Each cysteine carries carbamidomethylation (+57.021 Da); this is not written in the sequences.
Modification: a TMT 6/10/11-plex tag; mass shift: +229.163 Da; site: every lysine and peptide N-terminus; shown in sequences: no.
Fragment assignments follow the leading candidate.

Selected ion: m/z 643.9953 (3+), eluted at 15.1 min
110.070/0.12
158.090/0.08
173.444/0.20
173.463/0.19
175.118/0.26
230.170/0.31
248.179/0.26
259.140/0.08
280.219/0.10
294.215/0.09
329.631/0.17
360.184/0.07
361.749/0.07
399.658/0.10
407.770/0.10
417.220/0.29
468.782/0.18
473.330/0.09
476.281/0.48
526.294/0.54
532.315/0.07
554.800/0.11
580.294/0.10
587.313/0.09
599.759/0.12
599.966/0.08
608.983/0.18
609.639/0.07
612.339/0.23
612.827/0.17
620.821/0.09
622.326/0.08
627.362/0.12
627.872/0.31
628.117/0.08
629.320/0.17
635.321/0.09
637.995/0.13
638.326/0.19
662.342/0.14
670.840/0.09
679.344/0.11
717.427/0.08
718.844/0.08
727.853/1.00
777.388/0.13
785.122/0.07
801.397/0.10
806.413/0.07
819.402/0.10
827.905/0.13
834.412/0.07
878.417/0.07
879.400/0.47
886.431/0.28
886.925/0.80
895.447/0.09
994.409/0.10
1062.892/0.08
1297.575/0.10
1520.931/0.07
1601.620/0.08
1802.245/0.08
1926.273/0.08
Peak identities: y1 +R 175.12, y4 +VTT 476.28, y6 +AD 662.34, y8 +GC 879.40, y9 +D 994.41, b1++ +K 294.22, b4++ +YGE 468.78, b5++ +D 526.29, b6++ +G 554.80, b9++ +CAD 727.85, b10++ +V 777.39, b11++ +T 827.91, b12++ +T 878.42, y1-NH3 158.09, y2-NH3 259.14, y3-NH3 360.18, b9-H2O++ 718.84, b11-NH3++ 819.40, parent-H2O+++ 638.00, parent-NH3+++ 638.33, tag ion 230.17
ID: KYGEDGCADVTTR
Chance of being right: 99%
Mods: only the fixed ones
Elemental formula: C75[13C]8H134N20[15N]2O28S
Error: -1.4 ppm
Share of listed intensity explained: 44%
Cleavages seen: 9 of 12
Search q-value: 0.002
Measured neutral mass: 1928.964 Da
Order not fixed by the main ion series: Y2-E4, A8-D9

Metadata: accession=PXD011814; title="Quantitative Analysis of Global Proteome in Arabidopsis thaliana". Sample from Arabidopsis thaliana. Experimental condition: material: seedling. Protease: trypsin. Mass spectrometer Q Exactive, fragmentation HCD.